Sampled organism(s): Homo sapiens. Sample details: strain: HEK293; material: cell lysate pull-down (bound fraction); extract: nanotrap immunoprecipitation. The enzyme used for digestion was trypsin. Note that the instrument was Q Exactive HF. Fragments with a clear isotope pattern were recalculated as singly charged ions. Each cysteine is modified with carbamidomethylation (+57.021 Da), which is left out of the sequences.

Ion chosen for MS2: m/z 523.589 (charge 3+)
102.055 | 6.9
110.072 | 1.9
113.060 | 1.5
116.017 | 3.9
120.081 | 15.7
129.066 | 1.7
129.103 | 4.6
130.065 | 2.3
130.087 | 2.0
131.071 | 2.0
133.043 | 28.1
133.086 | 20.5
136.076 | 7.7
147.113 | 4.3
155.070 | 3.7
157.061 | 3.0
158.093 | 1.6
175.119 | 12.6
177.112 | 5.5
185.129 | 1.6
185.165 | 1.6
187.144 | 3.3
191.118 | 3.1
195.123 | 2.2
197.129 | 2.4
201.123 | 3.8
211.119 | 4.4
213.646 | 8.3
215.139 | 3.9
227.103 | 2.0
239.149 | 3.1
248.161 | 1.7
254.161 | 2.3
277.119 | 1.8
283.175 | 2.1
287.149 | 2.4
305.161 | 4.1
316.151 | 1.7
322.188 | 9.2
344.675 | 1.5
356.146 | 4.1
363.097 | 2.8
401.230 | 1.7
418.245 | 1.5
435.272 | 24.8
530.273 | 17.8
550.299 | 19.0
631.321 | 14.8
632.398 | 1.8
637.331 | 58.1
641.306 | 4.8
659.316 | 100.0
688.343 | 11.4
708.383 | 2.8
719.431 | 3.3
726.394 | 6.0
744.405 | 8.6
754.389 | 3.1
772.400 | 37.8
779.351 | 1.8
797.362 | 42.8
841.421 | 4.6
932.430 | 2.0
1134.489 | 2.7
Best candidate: [Delta:H(2)C(2)]-ARFEELCSDLFR
Match confidence: fairly high
Theoretical neutral mass: 1567.7453 Da
Cleavages seen: 10 of 11
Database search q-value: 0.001
Observed mass: 1567.745 Da
Stretches of unproven order: A1-R2
Peaks accounted for: 175.12 (y1), 322.19 (y2), 435.27 (y3), 550.30 (y4), 637.33 (y5), 797.36 (y6), 254.16 (b2), 401.23 (b3), 530.27 (b4), 659.32 (b5), 772.40 (b6), 932.43 (b7), 1134.49 (b9), 158.09 (y1-NH3), 305.16 (y2-NH3), 418.25 (y3-NH3), 779.35 (y6-H2O), 641.31 (b5-H2O), 754.39 (b6-H2O), 631.32 (a5), 744.41 (a6), 277.12 (internal FE), 316.15 (internal SDL), 363.10 (internal CSD), 102.06 (E immonium), 120.08 (F immonium), 133.04 (C(cam) immonium)